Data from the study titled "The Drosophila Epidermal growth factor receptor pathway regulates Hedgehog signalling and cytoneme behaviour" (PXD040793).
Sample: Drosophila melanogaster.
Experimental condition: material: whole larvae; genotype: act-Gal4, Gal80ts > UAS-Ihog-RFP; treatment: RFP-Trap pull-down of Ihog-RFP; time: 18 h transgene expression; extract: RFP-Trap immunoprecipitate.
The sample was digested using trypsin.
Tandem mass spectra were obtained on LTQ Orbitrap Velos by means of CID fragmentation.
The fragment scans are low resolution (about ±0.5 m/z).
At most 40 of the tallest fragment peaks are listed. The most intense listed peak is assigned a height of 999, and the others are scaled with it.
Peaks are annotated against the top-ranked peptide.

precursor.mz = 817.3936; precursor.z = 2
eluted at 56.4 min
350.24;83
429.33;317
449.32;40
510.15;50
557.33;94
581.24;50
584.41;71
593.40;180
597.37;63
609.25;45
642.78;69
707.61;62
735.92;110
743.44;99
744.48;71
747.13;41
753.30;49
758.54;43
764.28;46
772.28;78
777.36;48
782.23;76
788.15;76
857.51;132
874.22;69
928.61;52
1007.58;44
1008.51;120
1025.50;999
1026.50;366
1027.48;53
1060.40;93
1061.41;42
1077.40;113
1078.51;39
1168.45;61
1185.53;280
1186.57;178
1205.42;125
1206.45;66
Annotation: y5 (557.33), y6 (743.44), y7 (857.51), y8 (928.61), y9 (1025.50), y10 (1185.53), y10²⁺ (593.40), y13²⁺ (735.92), b3 (350.24), b4 (449.32), b5 (609.25), b7 (777.36), b9 (1077.40), b10 (1205.42), y9-H2O (1007.58), y9-NH3 (1008.51), y10-NH3 (1168.45), b9-NH3 (1060.40), a5 (581.24), y4 or y7²⁺ (429.33), y9 iso1 (1026.50), b9-NH3 iso1 (1061.41), b9 iso1 (1078.51), y10 iso1 (1186.57), b10 iso1 (1206.45)
Suggested sequence: YGEVC[Carbamidomethyl]PANWKPGQK
Assignment confidence: 99%
Competing matches: n/a
Molecular formula: C73H108N20O21S
Theoretical neutral mass: 1632.7719 Da
Error: +0.5 ppm
Intensity explained: 80%
Observed mass: 1632.773 Da
Stretches of unproven order: G2-E3, P11-K14